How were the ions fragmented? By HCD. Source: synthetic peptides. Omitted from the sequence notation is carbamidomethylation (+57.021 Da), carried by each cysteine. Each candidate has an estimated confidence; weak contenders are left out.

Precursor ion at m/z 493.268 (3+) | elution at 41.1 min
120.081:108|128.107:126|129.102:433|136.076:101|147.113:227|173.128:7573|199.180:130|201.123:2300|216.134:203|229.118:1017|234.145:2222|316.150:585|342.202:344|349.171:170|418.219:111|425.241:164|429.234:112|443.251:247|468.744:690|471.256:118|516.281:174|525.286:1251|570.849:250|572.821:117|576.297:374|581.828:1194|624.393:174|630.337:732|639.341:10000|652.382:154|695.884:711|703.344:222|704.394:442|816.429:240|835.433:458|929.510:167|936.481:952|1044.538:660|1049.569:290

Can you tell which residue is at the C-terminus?
Residue: lysine (K).

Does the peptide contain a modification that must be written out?
No reportable modification.

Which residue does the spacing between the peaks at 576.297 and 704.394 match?
Difference 128.097, in line with lysine (K) (residue mass 128.095).

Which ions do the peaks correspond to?
ion	m/z
y11++	639.341
a2	173.128
b2	201.123
y2	234.145
y9++	525.286
y10++	581.828
int LD	229.118
y8	936.481
y11-H2O++	630.337
y12++	695.884
y8++	468.744
b3	316.150
y7	835.433
y6	704.394
y1-H2O	129.102
y5	576.297
int LDL	342.202
y9	1049.569
int DLLT	443.251
y1	147.113
y2-H2O	216.134
y9-H2O++	516.281
y3	349.171
int KNLD	471.256
y10-H2O++	572.821
b4	429.234
y7++	418.219

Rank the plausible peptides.
SLDLLTMKNLDSK
Probability: 99%
Next best: none in contention

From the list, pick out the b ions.
b2, b3 and b4.

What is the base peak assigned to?
The ion at m/z 639.341 is y11++, corresponding to the last 11 residues (DLLTMKNLDSK), charge 2+.

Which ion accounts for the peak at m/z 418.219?
The peak at m/z 418.219 comes from y7++, that is, the last 7 residues (MKNLDSK), charge 2+.

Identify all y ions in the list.
y1, y2, y3, y5, y6, y7, y8, y9, y10, y11 and y12.